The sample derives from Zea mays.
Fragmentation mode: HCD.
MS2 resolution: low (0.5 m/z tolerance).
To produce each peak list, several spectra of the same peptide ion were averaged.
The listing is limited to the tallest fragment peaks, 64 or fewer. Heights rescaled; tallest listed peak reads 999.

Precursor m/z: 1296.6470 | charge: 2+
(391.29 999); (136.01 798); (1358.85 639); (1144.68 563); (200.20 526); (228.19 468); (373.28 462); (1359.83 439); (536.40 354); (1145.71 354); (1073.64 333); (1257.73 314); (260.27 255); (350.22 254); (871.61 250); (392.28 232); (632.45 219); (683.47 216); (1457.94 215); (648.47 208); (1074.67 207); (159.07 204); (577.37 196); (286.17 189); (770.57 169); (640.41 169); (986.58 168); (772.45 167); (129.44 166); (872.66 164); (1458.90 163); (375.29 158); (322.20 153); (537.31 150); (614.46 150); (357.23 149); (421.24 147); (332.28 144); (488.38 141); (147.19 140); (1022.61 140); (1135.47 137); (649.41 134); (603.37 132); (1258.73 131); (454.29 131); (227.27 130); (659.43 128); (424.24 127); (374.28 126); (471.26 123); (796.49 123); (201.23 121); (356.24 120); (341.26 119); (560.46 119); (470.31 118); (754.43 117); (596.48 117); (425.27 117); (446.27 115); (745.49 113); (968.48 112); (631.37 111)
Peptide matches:
1. NLYWADSGDLVTIASDTSFYILK [0.99]
Modifications: none; Molecular formula: C120H178N26O38; Calculated monoisotopic mass: 2591.2795 Da; Residues the ladder does not order: N1-L2, D6-D9, Y20-I21
Ion assignments: 136.01 Imm-Y | 147.19 y1 | 159.07 Imm-W | 200.20 a2 | 228.19 b2 | 260.27 y2 | 356.24 y3-NH3 | 373.28 y3 or b3-H2O | 391.29 b3 | 392.28 b3 isotope | 536.40 y4 | 537.31 y4 isotope | 560.46 b4-NH3 | 577.37 b4 | 631.37 b5-NH3 | 648.47 b5 | 683.47 y5 | 745.49 b6-H2O | 770.57 y6 | 871.61 y7 | 872.66 y7 isotope | 986.58 y8 | 1022.61 b9 | 1073.64 y9 | 1074.67 y9 isotope | 1135.47 b10 | 1144.68 y10 | 1145.71 y10 isotope | 1257.73 y11 | 1258.73 y11 isotope | 1358.85 y12 | 1359.83 y12 isotope | 1457.94 y13 | 1458.90 y13 isotope